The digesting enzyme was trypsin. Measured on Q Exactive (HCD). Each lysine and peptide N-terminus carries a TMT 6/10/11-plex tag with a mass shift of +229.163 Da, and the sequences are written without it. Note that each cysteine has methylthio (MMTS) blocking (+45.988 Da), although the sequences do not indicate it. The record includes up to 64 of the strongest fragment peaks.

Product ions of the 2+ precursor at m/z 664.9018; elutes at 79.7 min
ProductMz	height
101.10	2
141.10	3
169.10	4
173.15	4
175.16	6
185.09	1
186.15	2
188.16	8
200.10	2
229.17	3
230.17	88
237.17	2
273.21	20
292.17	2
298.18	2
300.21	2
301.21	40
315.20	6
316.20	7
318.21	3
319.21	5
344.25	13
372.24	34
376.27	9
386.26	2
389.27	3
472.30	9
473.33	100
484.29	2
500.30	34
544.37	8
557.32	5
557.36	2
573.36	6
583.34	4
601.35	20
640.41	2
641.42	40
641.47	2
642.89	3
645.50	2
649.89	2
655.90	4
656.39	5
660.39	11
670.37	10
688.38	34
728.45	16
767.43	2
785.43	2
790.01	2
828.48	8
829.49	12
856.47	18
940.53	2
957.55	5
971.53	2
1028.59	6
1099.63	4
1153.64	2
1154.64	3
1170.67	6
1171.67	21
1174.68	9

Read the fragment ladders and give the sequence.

The 2+ precursor ion, m/z 664.9018, has neutral mass 1327.789 Da.

y ladder, starting at 19.018 for water plus a proton, read from the C-terminus:
y1 376.27: +357.25 = K(+229.16)
y2 473.33: +97.06 = P
y3 544.37: +71.04 = A
y4 641.42: +97.05 = P
y5 728.45: +87.03 = S
y6 829.49: +101.04 = T
y7 957.55: +128.06 = Q
y8 1028.59: +71.04 = A
Final y -> MH+: 300.21 = A with the terminal +229.16

b ions: N-terminus first, starting mass one proton (1.007):
b1 301.21: +300.20 = A with the terminal +229.16
b2 372.24: +71.03 = A
b3 500.30: +128.06 = Q
b4 601.35: +101.05 = T
b5 688.38: +87.03 = S
b6 785.43: +97.05 = P
b7 856.47: +71.04 = A
The gap from the last b ion to the whole peptide (MH+, less water) is 454.32, which corresponds to possibly K(+229.16) + P (order not shown)

Record: peptide AAQTSPAPK, matched; mass 1327.787 Da, calculated.

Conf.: 99%
Labelled peaks: [(473.33, "y2"), (230.17, "whole tag"), (301.21, "b1"), (641.42, "y4"), (500.30, "b3"), (372.24, "b2"), (688.38, "b5"), (273.21, "a1"), (601.35, "b4"), (856.47, "b7"), (728.45, "y5"), (344.25, "a2"), (829.49, "y6"), (660.39, "a5"), (670.37, "b5-18"), (376.27, "y1"), (472.30, "a3"), (544.37, "y3"), (828.48, "a7"), (573.36, "a4"), (1028.59, "y8"), (656.39, "p-17^2"), (957.55, "y7"), (169.10, "int. PA"), (583.34, "b4-18"), (655.90, "p-18^2"), (141.10, "int. PA-28"), (767.43, "b6-18"), (200.10, "int. AQ"), (940.53, "y7-17"), (785.43, "b6"), (185.09, "int. SP")]